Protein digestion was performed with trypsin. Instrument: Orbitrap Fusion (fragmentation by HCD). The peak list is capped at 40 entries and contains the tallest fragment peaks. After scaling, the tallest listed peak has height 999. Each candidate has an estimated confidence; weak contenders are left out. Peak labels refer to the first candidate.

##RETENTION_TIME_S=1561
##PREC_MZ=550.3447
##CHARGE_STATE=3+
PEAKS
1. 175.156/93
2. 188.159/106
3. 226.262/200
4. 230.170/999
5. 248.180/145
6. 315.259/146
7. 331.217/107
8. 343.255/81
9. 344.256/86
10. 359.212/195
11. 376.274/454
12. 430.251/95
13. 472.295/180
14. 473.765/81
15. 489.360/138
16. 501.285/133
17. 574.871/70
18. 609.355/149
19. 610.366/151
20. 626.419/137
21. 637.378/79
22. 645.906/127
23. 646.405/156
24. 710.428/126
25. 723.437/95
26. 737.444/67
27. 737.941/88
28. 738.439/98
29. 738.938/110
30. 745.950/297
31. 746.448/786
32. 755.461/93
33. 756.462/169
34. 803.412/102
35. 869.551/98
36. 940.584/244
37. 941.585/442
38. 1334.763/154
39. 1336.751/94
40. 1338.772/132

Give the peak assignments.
{"376.274": "y1+", "574.871": "y6++", "645.906": "y8++", "359.212": "b1+", "430.251": "b2+", "501.285": "b3+", "803.412": "b6+", "637.378": "b8++", "331.217": "a1+", "230.170": "cleaved tag", "646.405": "y8++ isotope"}

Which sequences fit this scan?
{"(+229.16)-EAATSNLK(+229.16)K(+229.16)": "very strong"}